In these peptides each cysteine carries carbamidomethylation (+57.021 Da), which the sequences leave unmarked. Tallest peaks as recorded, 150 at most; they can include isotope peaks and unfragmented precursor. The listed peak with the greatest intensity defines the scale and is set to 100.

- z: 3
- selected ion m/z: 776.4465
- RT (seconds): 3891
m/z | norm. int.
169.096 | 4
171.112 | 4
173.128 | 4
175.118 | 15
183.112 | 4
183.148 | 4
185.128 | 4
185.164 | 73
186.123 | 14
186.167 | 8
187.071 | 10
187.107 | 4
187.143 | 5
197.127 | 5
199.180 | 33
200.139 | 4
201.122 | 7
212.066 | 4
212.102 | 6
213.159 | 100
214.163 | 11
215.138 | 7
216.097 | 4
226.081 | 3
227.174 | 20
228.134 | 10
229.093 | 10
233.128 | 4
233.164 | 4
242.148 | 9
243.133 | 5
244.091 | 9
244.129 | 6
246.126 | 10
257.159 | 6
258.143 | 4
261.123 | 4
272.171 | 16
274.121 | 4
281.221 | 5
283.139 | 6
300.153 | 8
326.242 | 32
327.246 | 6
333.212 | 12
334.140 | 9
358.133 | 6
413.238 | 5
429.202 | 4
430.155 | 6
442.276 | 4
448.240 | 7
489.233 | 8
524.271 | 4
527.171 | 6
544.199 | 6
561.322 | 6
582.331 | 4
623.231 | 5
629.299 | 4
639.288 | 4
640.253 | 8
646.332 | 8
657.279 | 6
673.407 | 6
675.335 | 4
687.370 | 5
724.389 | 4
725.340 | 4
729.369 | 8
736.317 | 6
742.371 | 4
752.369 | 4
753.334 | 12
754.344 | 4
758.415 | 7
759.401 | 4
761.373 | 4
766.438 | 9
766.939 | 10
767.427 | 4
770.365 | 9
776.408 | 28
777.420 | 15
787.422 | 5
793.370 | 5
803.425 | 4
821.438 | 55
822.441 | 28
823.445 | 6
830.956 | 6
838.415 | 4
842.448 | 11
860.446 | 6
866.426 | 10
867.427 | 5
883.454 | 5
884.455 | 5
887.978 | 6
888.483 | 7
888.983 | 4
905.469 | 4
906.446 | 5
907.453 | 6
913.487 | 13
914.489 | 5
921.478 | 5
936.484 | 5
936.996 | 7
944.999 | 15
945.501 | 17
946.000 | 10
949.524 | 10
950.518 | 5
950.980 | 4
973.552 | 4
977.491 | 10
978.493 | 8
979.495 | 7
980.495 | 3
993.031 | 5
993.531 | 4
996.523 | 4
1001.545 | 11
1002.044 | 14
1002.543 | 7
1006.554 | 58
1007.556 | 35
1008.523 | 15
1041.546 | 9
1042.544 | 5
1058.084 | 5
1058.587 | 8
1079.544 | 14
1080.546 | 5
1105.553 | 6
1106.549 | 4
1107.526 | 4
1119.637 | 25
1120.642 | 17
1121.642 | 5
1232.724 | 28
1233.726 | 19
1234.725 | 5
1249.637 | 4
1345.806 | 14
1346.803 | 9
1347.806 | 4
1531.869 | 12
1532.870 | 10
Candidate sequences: {"VLLLNNEGEILIGKPYLDSVK": "99%"}
Formula: C107H179N25O32; Calculated monoisotopic mass: 2326.3148 Da; Intensity explained: 63%; Protein: Large ribosomal subunit protein bL21c (rpl21, A0T0G3); Order not fixed by the main ion series: V1-L2, G8-E9, S19-K21
Peak assignments: int(SV-18) at 169.10 | int(IG) at 171.11 | a2 at 185.16 | int(GK) at 186.12 | a2 13C at 186.17 | int(SV) at 187.11 | int(LL-28) at 199.18 | int(LN-28) at 200.14 | b2 at 213.16 | b2 13C at 214.16 | int(EI-28) at 215.14 | int(NE-28) at 216.10 | int(NE-18) at 226.08 | int(LL) at 227.17 | int(LN) at 228.13 | int(NN) at 229.09 | int(PY-28) at 233.13 | int(EI) at 243.13 | int(NE) at 244.09 | int(PY) at 261.12 | int(GEI) at 300.15 | b3 at 326.24 | b3 13C at 327.25 | y3 at 333.21 | int(NNE) at 358.13 | int(GEIL) at 413.24 | int(NEGE) at 430.16 | y4 at 448.24 | int(PYLD) at 489.23 | y5 at 561.32 | y12^2+ at 673.41 | int(PYLDSV) at 675.34 | y6 at 724.39 | y14^2+ at 766.44 | y14^2+ 13C at 766.94 | y7-18 at 803.43 | y7 at 821.44 | y7 13C at 822.44 | y7 13C2 at 823.45 | y15^2+ at 830.96 | y16^2+ at 887.98 | y16^2+ 13C at 888.48 | y16^2+ 13C2 at 888.98 | y17-17^2+ at 936.48 | y17^2+ at 945.00 | y17^2+ 13C at 945.50 | y17^2+ 13C2 at 946.00 | y8 at 949.52 | y18-17^2+ at 993.03 | y18-17^2+ 13C at 993.53 | y18^2+ at 1001.55 | y18^2+ 13C at 1002.04 | y18^2+ 13C2 at 1002.54 | y9 at 1006.55 | y9 13C at 1007.56 | y19^2+ at 1058.08 | y19^2+ 13C at 1058.59 | y10 at 1119.64 | y10 13C at 1120.64 | y10 13C2 at 1121.64 | y11 at 1232.72 | y11 13C at 1233.73 | y11 13C2 at 1234.73 | y12 at 1345.81 | y12 13C at 1346.80 | y12 13C2 at 1347.81 | y14 at 1531.87 | y14 13C at 1532.87
Likely interfering peptide: EGFLQALM[Oxidation]GM[Oxidation]GLPR (2+), giving y1 at 175.12 | b2 at 187.07 | y2 at 272.17 | b3 at 334.14 | y4 at 442.28 | y6 at 646.33 | b7 at 759.40 | y7 at 793.37 | y8 at 906.45 | y9 at 977.49

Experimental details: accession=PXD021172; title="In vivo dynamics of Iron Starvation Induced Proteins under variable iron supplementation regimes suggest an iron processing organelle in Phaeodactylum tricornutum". The sample analysed here came from Phaeodactylum tricornutum. Proteins were digested with trypsin. Acquisition instrument: Q Exactive Plus.